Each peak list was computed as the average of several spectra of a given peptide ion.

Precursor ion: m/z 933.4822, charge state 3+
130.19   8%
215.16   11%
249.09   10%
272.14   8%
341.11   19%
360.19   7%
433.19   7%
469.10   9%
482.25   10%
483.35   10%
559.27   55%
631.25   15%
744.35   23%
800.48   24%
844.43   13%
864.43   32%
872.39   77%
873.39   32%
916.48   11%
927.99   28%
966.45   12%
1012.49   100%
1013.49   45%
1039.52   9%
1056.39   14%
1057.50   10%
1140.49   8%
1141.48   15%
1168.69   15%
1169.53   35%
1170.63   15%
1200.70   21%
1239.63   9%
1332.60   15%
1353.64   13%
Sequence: RDEETLQPSIYLNNLPDKIPEGTR (0.99)
Chemical formula: C121H196N34O42
Theoretical neutral mass: 2797.4246 Da
Intensity explained: 71%
Interpreted peaks:
559.27 y5
800.48 y7
1012.49 y9
1239.63 y11
1353.64 y12
272.14 b2
631.25 b5
744.35 b6
872.39 b7
1056.39 b9
1169.53 b10
1332.60 b11
1039.52 b9-NH3
844.43 a7
1141.48 a10
873.39 b7 isotope
1013.49 y9 isotope
1057.50 b9 isotope
1170.63 b10 isotope

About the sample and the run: organism=Zea mays. The spectra were recorded with HCD fragmentation. Expect fragment mass errors of up to 0.5 m/z.